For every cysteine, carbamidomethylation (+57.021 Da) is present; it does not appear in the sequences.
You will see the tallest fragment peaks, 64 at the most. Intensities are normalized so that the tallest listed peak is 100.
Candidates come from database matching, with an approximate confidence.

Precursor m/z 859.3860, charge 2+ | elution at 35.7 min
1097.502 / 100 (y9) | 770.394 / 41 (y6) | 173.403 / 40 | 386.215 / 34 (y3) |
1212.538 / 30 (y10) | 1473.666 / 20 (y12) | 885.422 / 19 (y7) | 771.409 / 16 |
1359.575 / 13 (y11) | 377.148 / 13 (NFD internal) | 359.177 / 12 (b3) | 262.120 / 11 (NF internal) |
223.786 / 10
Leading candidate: LMNFDPDDPTWPNR [99%]
Calculated monoisotopic mass: 1716.7566 Da
Bond coverage: 7 of 13
Source protein: Transketolase (tkt3, A0A0D8FUT9)
Species: Ferrimicrobium acidiphilum
Precursor neutral mass: 1716.757 Da

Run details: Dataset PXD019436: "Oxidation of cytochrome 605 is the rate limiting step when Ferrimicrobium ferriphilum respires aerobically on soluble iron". organism=Ferrimicrobium acidiphilum DSM 19497. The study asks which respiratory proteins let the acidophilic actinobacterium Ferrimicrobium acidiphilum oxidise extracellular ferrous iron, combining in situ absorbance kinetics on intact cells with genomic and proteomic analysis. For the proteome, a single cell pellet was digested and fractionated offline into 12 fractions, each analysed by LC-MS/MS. Recorded for this sample: strain: DSM 19497; material: cells. The proteins were cleaved with trypsin. The peptide ions were fragmented by HCD; the mass spectrometer was Orbitrap Fusion.